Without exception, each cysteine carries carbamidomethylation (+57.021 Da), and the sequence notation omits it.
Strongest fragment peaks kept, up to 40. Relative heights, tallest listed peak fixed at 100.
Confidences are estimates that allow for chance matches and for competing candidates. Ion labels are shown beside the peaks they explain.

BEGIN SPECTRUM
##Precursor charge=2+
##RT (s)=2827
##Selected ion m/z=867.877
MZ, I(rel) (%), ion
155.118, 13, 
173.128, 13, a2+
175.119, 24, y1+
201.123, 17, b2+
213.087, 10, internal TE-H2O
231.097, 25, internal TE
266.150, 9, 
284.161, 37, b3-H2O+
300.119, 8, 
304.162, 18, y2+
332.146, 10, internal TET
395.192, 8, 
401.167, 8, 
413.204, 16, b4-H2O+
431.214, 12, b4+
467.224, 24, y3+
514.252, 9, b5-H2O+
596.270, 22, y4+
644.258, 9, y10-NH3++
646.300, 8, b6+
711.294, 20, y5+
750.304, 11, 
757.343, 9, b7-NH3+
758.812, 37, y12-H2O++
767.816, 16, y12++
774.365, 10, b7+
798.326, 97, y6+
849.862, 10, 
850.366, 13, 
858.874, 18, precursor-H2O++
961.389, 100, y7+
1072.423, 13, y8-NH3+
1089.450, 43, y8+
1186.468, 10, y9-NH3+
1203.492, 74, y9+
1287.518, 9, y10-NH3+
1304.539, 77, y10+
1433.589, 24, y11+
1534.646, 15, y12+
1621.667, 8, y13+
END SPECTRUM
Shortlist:
1. LSTETNQYSDEYER (99%)
Matched intensity: 91%
Bond coverage: 13 of 13
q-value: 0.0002
Source protein: FERM domain containing protein (WBGene00099205, A0A2A6BVE8)
Location: 834-847
Residues the ladder does not order: none

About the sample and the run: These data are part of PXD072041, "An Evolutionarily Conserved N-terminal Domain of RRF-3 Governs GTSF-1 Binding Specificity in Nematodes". Species in the dataset: Caenorhabditis briggsae and Pristionchus pacificus. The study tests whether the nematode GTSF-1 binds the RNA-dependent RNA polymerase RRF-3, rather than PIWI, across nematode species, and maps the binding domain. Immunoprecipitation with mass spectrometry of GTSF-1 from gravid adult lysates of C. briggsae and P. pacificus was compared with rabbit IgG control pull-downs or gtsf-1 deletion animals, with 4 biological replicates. Recorded for this sample: material: whole animals (gravid adults); genotype: wild type; treatment: IgG control (rabbit IgG); time: adult; extract: immunoprecipitation. Proteins were digested with trypsin. Acquired on Q Exactive Plus with HCD.